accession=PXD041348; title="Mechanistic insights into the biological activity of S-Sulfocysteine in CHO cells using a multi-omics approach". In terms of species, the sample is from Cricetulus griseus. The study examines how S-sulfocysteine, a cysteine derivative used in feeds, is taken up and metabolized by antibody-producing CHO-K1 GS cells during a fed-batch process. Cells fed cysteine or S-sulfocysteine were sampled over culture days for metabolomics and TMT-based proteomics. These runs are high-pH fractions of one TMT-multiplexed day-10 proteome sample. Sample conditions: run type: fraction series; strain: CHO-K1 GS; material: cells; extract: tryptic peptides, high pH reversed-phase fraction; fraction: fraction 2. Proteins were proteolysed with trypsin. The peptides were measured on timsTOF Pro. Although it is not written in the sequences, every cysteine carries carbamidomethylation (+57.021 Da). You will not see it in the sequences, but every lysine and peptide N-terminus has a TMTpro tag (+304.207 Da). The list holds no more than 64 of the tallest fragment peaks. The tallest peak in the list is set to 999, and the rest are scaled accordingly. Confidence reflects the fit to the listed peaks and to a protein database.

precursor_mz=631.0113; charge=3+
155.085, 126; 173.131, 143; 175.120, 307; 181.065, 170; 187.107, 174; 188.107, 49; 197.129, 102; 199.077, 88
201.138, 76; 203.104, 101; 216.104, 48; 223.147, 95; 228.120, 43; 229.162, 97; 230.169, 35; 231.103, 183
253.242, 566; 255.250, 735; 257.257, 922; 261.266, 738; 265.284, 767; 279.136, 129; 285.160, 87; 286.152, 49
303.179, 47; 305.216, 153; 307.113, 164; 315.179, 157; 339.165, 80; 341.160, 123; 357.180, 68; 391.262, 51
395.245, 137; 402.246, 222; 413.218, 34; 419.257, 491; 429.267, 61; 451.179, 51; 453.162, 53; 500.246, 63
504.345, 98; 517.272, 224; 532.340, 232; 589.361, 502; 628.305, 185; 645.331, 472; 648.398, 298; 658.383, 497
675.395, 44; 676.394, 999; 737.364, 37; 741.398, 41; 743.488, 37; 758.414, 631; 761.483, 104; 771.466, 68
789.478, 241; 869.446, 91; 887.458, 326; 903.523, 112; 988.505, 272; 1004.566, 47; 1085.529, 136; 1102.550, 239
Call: NLGSINTELQDVQR
ID confidence: 99%
Alternatives: none found
PTMs: only the fixed ones | Molecular formula: C73[13C]7H136N22[15N]2O28 | Monoisotopic mass: 1890.0131 Da | Share of listed intensity explained: 52% | Backbone bonds with an ion: 13 of 13
Peak assignments: 175.120 y1 | 286.152 y2-NH3 | 303.179 y2 | 305.216 cleaved tag | 391.262 a1 | 402.246 y3 | 419.257 b1 | 500.246 y4-NH3 | 504.345 a2 | 517.272 y4 | 532.340 b2 | 589.361 b3 | 628.305 y5-NH3 | 645.331 y5 | 648.398 a4 | 658.383 b4-H2O | 676.394 b4 | 758.414 y6 | 761.483 a5 | 771.466 b5-H2O | 789.478 b5 | 869.446 y7-H2O | 887.458 y7 | 903.523 b6 | 988.505 y8 | 1004.566 b7 | 1085.529 y9-NH3 | 1102.550 y9